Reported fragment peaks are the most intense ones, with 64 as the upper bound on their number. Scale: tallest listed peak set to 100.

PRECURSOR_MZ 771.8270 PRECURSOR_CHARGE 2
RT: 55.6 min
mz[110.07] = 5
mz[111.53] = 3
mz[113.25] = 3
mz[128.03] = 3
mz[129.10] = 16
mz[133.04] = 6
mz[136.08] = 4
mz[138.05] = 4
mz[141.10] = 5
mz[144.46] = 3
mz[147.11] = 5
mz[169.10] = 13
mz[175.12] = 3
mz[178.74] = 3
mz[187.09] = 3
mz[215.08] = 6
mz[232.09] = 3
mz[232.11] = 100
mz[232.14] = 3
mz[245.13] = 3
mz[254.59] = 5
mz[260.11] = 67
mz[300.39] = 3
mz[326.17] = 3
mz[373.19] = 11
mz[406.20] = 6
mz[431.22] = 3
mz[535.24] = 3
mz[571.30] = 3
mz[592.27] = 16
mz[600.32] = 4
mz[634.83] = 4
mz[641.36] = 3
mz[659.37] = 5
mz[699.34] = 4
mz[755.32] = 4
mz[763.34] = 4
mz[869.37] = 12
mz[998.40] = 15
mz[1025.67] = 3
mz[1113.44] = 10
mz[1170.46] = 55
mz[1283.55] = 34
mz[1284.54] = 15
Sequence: C[Carbamidomethyl]VIGDENYGEGSSR (high, 99%)
Modifications: carbamidomethylation on C1
Formula: C61H95N19O26S
Theoretical neutral mass: 1541.6416 Da
Precursor mass error: -1.4 ppm
Matched intensity: 72%
Protein: aconitate hydratase (NEMVEDRAFT_v1g179073, A7RKR4)
Location: 561-574
Observed mass: 1541.639 Da
Order not fixed by the main ion series: C1-V2, G11-S13
Ion assignments: {"133.04": "a(1)", "136.08": "immonium Y", "175.12": "y(1)", "232.11": "a(2)", "245.13": "y(2)-17", "260.11": "b(2)", "373.19": "b(3)", "406.20": "y(4)", "535.24": "y(5)", "592.27": "y(6)", "755.32": "y(7)", "869.37": "y(8)", "998.40": "y(9)", "1113.44": "y(10)", "1170.46": "y(11)", "1283.55": "y(12)"}

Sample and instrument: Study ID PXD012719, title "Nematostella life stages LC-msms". The sample originates from Nematostella vectensis. Proteolytic enzyme: trypsin. The measurements used Q Exactive as the mass spectrometer and HCD for fragmentation.